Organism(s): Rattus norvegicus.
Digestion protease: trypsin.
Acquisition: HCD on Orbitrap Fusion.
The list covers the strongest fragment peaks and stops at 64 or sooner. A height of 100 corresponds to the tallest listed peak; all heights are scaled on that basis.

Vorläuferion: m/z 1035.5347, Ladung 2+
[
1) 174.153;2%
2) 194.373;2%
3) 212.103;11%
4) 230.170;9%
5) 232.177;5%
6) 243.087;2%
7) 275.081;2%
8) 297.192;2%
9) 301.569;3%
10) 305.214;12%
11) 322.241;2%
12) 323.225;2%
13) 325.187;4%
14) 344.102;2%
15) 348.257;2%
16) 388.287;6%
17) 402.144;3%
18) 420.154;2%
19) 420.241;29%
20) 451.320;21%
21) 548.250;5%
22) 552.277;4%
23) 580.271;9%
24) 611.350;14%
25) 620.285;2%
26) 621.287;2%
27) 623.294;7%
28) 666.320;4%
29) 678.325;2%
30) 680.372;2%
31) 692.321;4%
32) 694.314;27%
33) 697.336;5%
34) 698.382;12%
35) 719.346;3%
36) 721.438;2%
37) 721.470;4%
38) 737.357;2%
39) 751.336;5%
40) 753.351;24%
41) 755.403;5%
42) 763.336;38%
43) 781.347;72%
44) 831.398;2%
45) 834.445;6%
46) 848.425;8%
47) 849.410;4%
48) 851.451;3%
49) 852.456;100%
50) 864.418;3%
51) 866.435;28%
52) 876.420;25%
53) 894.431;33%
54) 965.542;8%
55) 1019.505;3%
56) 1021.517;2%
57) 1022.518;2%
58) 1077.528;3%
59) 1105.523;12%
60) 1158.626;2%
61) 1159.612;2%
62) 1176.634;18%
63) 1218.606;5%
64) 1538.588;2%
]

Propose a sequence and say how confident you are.
(+304.21)-DC(+57.02)NSIPNIPGSC(+57.02)K(+304.21)
ID confidence: confident

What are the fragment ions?
852.456 y5, 781.347 b4, 763.336 b4-H2O, 894.431 b5, 420.241 b1, 866.435 a5, 694.314 b3, 876.420 b5-H2O, 753.351 a4, 451.320 y1, 1176.634 y8, 611.350 y2, 698.382 y3, 1105.523 b7, 305.214 whole tag, 212.103 PN internal, 580.271 b2, 965.542 y6, 834.445 y5-H2O, 755.403 y4, 1218.606 b8, 552.277 a2, 325.187 IPN internal, 666.320 a3, 402.144 PGSC(+57.02) internal, 1077.528 a7, 1159.612 y8-NH3, 680.372 y3-H2O, 1158.626 y8-H2O, 275.081 C(+57.02)N internal